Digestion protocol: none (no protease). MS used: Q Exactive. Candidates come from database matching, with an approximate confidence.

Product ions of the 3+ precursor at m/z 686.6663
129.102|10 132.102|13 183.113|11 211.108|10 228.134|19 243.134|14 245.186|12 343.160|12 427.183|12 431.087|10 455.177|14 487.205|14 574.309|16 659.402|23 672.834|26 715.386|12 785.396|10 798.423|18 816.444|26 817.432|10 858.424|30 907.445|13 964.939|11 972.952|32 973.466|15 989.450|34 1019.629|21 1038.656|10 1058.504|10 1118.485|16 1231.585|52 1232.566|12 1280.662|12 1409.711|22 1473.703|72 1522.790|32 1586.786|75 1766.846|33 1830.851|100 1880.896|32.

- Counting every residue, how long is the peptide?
  17 residues long.

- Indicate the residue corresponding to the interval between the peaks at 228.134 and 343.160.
  Peak-to-peak difference 115.026; matches aspartate (D), residue mass 115.027.

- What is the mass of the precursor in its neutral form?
  M = (m/z − 1.00728) × 3 = 2056.977 Da.

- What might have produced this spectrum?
  LNDELEIIEGM[+15.9949]KFDRGY, near certain

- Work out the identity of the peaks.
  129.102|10[unknown] 132.102|13[unknown] 183.113|11[unknown] 211.108|10[b2-NH3] 228.134|19[b2] 243.134|14[int EL] 245.186|12[unknown] 343.160|12[b3] 427.183|12[unknown] 431.087|10[unknown] 455.177|14[b4-NH3] 487.205|14[int DELE] 574.309|16[unknown] 659.402|23[unknown] 672.834|26[y11^2] 715.386|12[unknown] 785.396|10[y6] 798.423|18[unknown] 816.444|26[unknown] 817.432|10[unknown] 858.424|30[y14^2] 907.445|13[unknown] 964.939|11[unknown] 972.952|32[y16^2] 973.466|15[unknown] 989.450|34[y8] 1019.629|21[unknown] 1038.656|10[unknown] 1058.504|10[unknown] 1118.485|16[y9] 1231.585|52[y10] 1232.566|12[unknown] 1280.662|12[y11-CH4SO] 1409.711|22[y12-CH4SO] 1473.703|72[y12] 1522.790|32[y13-CH4SO] 1586.786|75[y13] 1766.846|33[y15-CH4SO] 1830.851|100[y15] 1880.896|32[y16-CH4SO].

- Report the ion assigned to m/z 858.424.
  At m/z 858.424 the ion is y14^2, which denotes the last 14 residues (ELEIIEGMKFDRGY), charge 2+.

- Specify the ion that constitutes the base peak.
  The peak at m/z 1830.851 belongs to y15, i.e. the last 15 residues (DELEIIEGMKFDRGY), charge 1+.

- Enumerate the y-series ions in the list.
  y6, y8, y9, y10, y11, y12, y13, y14, y15 and y16.

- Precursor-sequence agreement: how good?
  m/z calculated: 686.6665. Resulting error: -0.2 ppm.